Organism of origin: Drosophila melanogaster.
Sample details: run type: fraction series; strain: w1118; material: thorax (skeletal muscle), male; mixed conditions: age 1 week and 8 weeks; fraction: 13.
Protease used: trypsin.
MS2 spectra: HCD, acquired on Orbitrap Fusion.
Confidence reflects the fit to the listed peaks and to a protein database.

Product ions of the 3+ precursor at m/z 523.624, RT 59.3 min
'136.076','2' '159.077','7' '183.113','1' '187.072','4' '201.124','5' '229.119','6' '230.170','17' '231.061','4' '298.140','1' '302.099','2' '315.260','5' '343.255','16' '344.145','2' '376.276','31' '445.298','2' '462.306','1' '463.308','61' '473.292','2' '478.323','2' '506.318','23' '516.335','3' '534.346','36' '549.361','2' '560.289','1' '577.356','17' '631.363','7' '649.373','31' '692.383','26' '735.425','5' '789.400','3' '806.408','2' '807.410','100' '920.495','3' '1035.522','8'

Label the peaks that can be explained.
376.28,y1
463.31,y2
534.35,y3
649.37,y4
343.26,b1
506.32,b2
577.36,b3
692.38,b4
807.41,b5
920.50,b6
1035.52,b7
445.30,y2-H2O
516.34,y3-H2O
631.36,y4-H2O
789.40,b5-H2O
315.26,a1
478.32,a2
549.36,a3
159.08,AS internal
187.07,AD internal
201.12,DL-CO internal
229.12,DL internal
231.06,DD internal
302.10,ADD internal
344.15,DDL internal
136.08,imm Y
230.17,intact tag

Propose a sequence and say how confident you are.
{"[+229.1629]-LYADDLDASK[+229.1629]": "99%"}

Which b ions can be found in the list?
b1, b2, b3, b4, b5, b6 and b7.

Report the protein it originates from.
SD07650p (Argl, Q960C6), residues 71 to 80; it is shared, with other genes numbering 2.